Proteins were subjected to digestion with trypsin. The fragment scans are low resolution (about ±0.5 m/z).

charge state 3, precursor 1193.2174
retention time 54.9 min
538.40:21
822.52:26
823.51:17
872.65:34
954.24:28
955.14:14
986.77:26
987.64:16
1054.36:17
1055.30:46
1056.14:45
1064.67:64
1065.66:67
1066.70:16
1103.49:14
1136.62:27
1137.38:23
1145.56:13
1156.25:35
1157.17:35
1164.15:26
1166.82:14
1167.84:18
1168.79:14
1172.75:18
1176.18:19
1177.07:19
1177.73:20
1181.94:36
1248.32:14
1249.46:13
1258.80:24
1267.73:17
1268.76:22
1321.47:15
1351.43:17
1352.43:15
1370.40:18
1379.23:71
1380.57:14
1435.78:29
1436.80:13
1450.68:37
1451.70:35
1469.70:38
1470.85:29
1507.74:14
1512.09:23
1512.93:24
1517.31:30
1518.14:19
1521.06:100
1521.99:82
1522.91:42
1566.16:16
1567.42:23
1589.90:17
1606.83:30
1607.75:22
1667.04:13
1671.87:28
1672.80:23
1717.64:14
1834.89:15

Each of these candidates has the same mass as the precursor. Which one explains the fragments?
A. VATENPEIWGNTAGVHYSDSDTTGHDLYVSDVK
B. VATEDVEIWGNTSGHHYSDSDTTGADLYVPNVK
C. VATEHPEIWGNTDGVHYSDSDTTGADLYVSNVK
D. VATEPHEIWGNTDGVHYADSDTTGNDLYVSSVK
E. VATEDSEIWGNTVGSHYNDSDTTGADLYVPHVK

C. Matches among the b and y ions: 6 for A, 5 for B, 23 for C, 13 for D and 2 for E.

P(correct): 99%
Interpreted peaks: [(538.40, "b5"), (822.52, "y7"), (823.51, "y7 M+1"), (872.65, "b16^2+"), (954.24, "b17^2+"), (986.77, "y18^2+"), (1055.30, "b19^2+"), (1064.67, "y20^2+"), (1065.66, "y10"), (1066.70, "y10 M+1"), (1136.62, "y31^3+"), (1156.25, "b21^2+"), (1172.75, "y22^2+"), (1248.32, "b23-H2O^2+"), (1267.73, "y12"), (1321.47, "b25^2+"), (1351.43, "y25^2+"), (1450.68, "b13"), (1451.70, "b13 M+1"), (1469.70, "y14"), (1470.85, "y14 M+1"), (1507.74, "b14"), (1521.06, "y28^2+"), (1566.16, "b29^2+"), (1606.83, "b15"), (1607.75, "b15 M+1"), (1667.04, "b31^2+"), (1671.87, "y16"), (1672.80, "y16 M+1"), (1834.89, "y17")]